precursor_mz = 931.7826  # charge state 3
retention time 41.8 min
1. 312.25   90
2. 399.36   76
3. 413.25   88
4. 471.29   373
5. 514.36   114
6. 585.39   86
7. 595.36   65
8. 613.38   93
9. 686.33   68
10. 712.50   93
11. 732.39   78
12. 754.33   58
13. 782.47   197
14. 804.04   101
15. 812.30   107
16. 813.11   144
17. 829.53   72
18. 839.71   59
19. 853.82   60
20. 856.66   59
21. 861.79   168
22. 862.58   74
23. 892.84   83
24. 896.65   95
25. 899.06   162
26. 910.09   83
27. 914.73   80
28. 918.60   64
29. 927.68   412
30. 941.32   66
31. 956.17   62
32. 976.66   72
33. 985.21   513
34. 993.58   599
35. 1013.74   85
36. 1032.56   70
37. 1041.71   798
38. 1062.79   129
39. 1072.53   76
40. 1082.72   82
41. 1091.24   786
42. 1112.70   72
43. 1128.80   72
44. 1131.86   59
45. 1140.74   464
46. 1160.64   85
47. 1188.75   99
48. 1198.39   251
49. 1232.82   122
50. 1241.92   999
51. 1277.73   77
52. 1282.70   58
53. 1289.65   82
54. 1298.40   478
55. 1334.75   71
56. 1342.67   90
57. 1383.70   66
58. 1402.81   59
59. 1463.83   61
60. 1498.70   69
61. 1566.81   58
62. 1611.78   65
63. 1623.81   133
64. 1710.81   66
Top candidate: TPLSDVVLDMVC[Carbamidomethyl]EH[Carbamidomethyl]FPNPVDAQPR
Posterior probability: 0.45
Could also be: TPLSDVVLDMVC[Carbamidomethyl]E[Carbamidomethyl]HFPNPVDAQPR 0.30; none of these 0.25
Same sequence; the site is what is uncertain.
Neutral mass: 2792.326 Da
Peak labels, taking the likeliest candidate: 312.25 b3 | 399.36 b4 | 413.25 b8++ | 471.29 y4 | 514.36 b5 | 585.39 a6 | 595.36 b6-H2O | 613.38 b6 | 712.50 b7 | 732.39 y12++ | 782.47 y7 | 812.30 y13++ | 861.79 y14++ | 896.65 y8 | 918.60 y15-H2O++ | 927.68 y15++ | 985.21 y16++ | 993.58 y9 | 1032.56 y17-H2O++ | 1041.71 y17++ | 1091.24 y18++ | 1140.74 y10 or y19++ | 1188.75 b21-H2O++ | 1198.39 y20++ | 1232.82 y21-H2O++ | 1241.92 y21++ | 1298.40 y22++ | 1334.75 y11 | 1463.83 y12 | 1623.81 y13

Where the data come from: Proteolytic enzyme: trypsin. Spectrometer: Orbitrap Fusion Lumos. The fragment scans are low resolution (about ±0.5 m/z).